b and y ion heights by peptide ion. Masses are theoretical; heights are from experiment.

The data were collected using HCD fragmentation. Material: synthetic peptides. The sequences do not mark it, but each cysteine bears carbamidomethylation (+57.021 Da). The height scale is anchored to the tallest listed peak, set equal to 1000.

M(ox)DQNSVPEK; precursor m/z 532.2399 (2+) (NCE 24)
mass=917.367;height=10 b8
mass=916.437;height=63 y8
mass=801.410;height=105 y7
mass=788.324;height=10 b7
mass=691.272;height=158 b6
mass=673.352;height=115 y6
mass=592.203;height=41 b5
mass=559.309;height=69 y5
mass=505.171;height=72 b4
mass=472.277;height=52 y4
mass=401.209;height=19 y7 2+
mass=391.128;height=71 b3
mass=373.208;height=1000 y3
mass=276.155;height=32 y2
mass=263.070;height=103 b2
mass=147.113;height=63 y1

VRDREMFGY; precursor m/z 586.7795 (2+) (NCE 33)
mass=802.355;height=439 y6
mass=537.245;height=155 y8 2+
mass=527.305;height=64 b4
mass=517.212;height=36 y4
mass=496.243;height=307 b8 2+
mass=467.732;height=173 b7 2+
mass=394.198;height=192 b6 2+
mass=386.171;height=195 y3
mass=371.204;height=382 b3
mass=328.677;height=426 b5 2+
mass=264.156;height=103 b4 2+
mass=256.177;height=149 b2
mass=239.103;height=822 y2
mass=182.081;height=1000 y1

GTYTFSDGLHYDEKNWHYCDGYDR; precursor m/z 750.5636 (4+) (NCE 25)
mass=1029.413;height=60 y15 2+
mass=960.884;height=38 y14 2+
mass=947.726;height=466 y22 3+
mass=942.378;height=115 b23 3+
mass=893.372;height=1000 y21 3+
mass=879.352;height=65 y13 2+
mass=859.689;height=849 y20 3+
mass=810.666;height=482 y19 3+
mass=781.656;height=66 y18 3+
mass=743.313;height=133 y17 3+
mass=686.611;height=60 y15 3+
mass=510.231;height=61 y4
mass=423.187;height=104 b4
mass=175.119;height=88 y1
mass=159.076;height=163 b2